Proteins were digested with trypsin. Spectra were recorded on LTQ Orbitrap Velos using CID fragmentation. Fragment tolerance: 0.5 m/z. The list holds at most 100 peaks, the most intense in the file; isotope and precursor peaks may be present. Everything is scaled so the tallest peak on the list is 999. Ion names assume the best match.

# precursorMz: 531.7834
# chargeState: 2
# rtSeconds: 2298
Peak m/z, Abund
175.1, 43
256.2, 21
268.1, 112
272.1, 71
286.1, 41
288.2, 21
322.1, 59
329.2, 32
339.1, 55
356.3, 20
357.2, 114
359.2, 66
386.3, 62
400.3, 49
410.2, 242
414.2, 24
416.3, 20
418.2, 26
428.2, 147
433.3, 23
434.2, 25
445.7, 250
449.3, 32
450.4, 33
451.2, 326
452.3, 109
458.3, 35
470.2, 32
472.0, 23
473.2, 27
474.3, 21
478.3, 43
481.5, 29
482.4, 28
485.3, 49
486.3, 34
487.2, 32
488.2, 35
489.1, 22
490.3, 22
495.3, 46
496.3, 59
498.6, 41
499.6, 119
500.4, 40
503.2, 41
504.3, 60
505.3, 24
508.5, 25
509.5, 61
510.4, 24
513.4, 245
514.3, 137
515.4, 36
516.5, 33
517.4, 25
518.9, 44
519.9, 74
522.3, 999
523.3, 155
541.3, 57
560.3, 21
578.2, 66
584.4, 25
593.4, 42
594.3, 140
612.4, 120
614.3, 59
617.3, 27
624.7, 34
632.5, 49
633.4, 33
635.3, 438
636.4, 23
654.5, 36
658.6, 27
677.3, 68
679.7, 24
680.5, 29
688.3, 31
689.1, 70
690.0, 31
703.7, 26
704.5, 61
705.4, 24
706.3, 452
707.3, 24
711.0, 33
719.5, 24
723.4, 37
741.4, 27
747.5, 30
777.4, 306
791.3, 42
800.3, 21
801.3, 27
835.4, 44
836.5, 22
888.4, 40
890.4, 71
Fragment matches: {"175.1": "y1", "268.1": "b3-H2O", "286.1": "b3", "322.1": "y2", "329.2": "a4", "357.2": "b4", "410.2": "b5-H2O", "428.2": "b5", "445.7": "y8^2", "451.2": "y3", "452.3": "y3 iso1", "504.3": "y4-H2O", "505.3": "y4-H2O iso1", "513.4": "a6", "522.3": "y4", "541.3": "b6", "594.3": "b7-H2O", "612.4": "b7", "617.3": "y5-H2O", "635.3": "y5", "636.4": "y5 iso1", "706.3": "y6", "707.3": "y6 iso1", "723.4": "b8-H2O", "741.4": "b8", "777.4": "y7", "888.4": "b9", "890.4": "y8"}
Proposed peptide: ATIAALAEM[Oxidation]R (99%)
Calculated monoisotopic mass: 1061.5539 Da
Precursor error: -1.6 ppm
Intensity explained: 61%
Bonds covered: 8 of 9
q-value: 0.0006
Stretches of unproven order: A1-T2